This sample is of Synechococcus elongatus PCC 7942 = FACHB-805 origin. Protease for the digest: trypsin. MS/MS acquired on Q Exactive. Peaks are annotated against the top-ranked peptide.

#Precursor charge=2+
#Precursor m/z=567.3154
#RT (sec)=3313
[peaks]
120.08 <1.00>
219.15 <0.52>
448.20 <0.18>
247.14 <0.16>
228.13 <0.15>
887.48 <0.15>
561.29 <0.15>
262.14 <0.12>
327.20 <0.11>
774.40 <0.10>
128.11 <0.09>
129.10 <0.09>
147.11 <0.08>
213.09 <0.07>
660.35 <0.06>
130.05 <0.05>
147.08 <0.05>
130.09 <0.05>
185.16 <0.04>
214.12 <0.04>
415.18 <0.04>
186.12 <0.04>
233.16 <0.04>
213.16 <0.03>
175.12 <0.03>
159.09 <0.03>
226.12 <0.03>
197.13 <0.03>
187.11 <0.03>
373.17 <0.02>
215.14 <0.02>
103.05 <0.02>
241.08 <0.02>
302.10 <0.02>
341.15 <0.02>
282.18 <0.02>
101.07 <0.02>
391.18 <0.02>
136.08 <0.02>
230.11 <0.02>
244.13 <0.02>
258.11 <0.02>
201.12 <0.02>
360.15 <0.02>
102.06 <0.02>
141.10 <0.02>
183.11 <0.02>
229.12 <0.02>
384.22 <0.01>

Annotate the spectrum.
147.11 y1, 262.14 y2, 391.18 y3, 448.20 y4, 561.29 y5, 660.35 y6, 774.40 y7, 887.48 y8, 247.14 b2, 129.10 y1-H2O, 130.09 y1-NH3, 244.13 y2-H2O, 373.17 y3-H2O, 219.15 a2, 185.16 internal VL-CO, 186.12 internal NV-CO, 213.16 internal VL, 214.12 internal NV, 228.13 internal LN, 302.10 internal GED, 327.20 internal VLN, 384.22 internal NVLG, 415.18 internal LGED, 102.06 imm(E), 120.08 imm(F)

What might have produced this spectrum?
FVLNVLGEDK (confident)

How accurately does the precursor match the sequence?
The computed m/z is 567.3137; the error is therefore +3.0 ppm.